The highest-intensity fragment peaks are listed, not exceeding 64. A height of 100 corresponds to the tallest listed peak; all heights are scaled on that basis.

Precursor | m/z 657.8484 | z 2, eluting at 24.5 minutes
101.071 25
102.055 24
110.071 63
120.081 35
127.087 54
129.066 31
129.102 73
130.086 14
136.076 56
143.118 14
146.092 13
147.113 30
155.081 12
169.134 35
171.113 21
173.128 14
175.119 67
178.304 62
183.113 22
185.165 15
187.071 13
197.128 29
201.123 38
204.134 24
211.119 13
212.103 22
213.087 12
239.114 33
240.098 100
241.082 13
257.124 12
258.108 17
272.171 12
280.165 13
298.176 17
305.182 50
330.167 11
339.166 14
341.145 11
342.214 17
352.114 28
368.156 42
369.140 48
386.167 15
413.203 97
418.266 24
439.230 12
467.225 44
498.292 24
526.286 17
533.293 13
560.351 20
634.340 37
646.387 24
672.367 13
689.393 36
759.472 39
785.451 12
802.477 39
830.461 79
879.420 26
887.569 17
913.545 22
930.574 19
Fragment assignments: 147.113 is y_1+ +K; 204.134 is y_2+ +G; 305.182 is y_3+ +T; 418.266 is y_4+ +I; 533.293 is y_5+ +D; 634.340 is y_6+ +T; 830.461 is y_8+ +PV; 257.124 is b_2+ +QQ; 386.167 is b_3+ +E; 129.102 is y_1-H2O+; 130.086 is y_1-NH3+; 239.114 is b_2-H2O+; 240.098 is b_2-NH3+; 368.156 is b_3-H2O+; 369.140 is b_3-NH3+; 467.225 is b_4-H2O+; 879.420 is b_8-H2O+; 101.071 is a_1+; 280.165 is int(PVT-H2O); 298.176 is int(PVT); 330.167 is int(TDI); 413.203 is int(PVTD); 526.286 is int(PVTDI); 102.055 is imm E
Candidate peptides: {"QQEVPVTDITGK": "very strong"}
PTMs: none | Molecular formula: C56H95N15O21 | Calculated monoisotopic mass: 1313.6827 Da | Precursor error: -0.3 ppm | Share of listed intensity explained: 46% | Bonds covered: 9 of 11 | Source protein: Spectrin alpha chain (O3P69_001268, A0AAW0UPI8) | Organism: Scylla paramamosain | Observed mass: 1313.682 Da | Order taken from the database: P5-V6

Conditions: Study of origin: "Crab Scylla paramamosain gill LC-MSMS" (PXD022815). The sample was obtained from Scylla paramamosain. The protease used was trypsin. For these measurements the instrument was Orbitrap Fusion Lumos and fragmentation was done by HCD.